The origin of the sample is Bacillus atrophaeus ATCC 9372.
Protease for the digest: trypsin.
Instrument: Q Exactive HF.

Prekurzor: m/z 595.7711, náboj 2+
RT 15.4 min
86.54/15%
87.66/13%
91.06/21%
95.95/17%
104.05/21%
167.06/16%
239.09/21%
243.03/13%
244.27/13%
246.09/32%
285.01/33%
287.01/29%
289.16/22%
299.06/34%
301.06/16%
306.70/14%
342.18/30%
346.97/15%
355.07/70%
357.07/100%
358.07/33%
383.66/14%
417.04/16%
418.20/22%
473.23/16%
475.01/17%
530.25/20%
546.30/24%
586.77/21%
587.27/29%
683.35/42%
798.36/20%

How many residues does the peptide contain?
Its length is 9 residues.

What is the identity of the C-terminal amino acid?
R, arginine.

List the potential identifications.
MNFDHKENR
Assignment confidence: 0.99
Alternatives: -

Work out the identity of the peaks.
289.16 [y(2)], 418.20 [y(3)], 546.30 [y(4)], 683.35 [y(5)], 342.18 [y(5)^2], 473.23 [y(7)^2], 530.25 [y(8)^2], 246.09 [b(2)], 586.77 [parent-18^2], 587.27 [parent-17^2], 104.05 [immonium M]

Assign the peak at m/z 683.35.
m/z 683.35 corresponds to y(5), i.e. the last 5 residues (HKENR), charge 1+.

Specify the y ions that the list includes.
y2, y3, y4, y5, y7 and y8.

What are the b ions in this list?
b2.